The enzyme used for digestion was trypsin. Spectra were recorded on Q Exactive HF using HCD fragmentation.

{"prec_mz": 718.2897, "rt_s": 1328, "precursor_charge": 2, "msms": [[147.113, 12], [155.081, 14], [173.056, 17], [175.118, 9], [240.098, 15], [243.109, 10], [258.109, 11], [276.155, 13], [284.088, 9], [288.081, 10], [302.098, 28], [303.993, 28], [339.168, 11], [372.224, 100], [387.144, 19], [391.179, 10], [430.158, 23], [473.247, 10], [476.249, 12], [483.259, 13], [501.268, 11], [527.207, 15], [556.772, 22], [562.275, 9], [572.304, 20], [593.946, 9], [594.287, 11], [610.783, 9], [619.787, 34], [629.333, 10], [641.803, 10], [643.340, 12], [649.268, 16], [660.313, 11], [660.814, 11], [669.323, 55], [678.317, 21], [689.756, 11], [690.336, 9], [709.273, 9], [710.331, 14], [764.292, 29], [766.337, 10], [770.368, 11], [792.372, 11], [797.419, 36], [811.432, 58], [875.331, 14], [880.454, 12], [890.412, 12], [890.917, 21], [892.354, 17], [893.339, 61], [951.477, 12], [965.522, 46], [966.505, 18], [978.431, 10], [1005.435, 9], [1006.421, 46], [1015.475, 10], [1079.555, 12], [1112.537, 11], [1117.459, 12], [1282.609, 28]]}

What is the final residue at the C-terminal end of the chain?
It is lysine (K).

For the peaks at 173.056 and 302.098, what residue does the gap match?
The residue matching the gap of 129.042 is glutamate (E), residue mass 129.043.

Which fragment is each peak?
ion	m/z
y1	147.113
b2	173.056
y2	276.155
b3-H2O	284.088
b3	302.098
y3	391.179
b4	430.158
y5	649.268
y6	764.292
y7-H2O	875.331
y7	893.339
y8	1006.421
y9-NH3	1117.459

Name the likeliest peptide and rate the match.
- DGEQIEN[Deamidated]EEDEK - 0.99